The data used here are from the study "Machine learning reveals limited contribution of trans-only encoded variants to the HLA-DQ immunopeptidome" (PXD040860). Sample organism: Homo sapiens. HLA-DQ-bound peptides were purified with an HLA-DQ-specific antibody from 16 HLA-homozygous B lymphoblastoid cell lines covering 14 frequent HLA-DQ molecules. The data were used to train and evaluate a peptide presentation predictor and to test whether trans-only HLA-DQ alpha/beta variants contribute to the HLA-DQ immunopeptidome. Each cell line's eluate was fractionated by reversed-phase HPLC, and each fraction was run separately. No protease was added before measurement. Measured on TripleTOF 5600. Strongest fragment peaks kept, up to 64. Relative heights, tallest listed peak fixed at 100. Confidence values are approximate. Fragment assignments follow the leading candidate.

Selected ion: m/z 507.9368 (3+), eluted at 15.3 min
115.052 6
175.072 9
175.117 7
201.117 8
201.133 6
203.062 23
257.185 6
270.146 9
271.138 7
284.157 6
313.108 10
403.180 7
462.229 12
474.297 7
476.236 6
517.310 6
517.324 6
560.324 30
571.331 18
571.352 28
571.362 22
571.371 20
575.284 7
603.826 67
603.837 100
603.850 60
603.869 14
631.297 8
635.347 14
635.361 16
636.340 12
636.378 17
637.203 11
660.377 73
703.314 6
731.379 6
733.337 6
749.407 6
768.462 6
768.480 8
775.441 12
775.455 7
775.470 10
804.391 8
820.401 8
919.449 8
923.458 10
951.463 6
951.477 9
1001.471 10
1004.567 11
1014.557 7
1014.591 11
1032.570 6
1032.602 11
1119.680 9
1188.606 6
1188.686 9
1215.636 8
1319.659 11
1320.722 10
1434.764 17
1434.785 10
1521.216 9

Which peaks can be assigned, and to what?
- 175.12: y1 +R
- 474.30: y4 +SVL
- 571.35: y5 +P
- 775.44: y7 +GF
- 1032.60: y9 +TR
- 560.32: y10++ +S
- 603.84: y11++ +S
- 660.38: y12++ +I
- 1434.76: y13 +D
- 203.06: b2 +SD
- 403.18: b4 +IS
- 804.39: b8
- 951.46: b9 +F
- 476.24: b9++
- 1014.59: y9-H2O
- 1188.69: y11-H2O
- 175.07: a2
- 923.46: a9
- 284.16: internal-PSV

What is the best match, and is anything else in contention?
SDISSTRGFPSVLR [very high, 99%]

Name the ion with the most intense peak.
The ion y11++ accounts for m/z 603.837: the last 11 residues (SSTRGFPSVLR), charge 2+.

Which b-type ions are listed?
b2, b4, b8 and b9.

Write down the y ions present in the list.
y1, y4, y5, y7, y9, y10, y11, y12 and y13.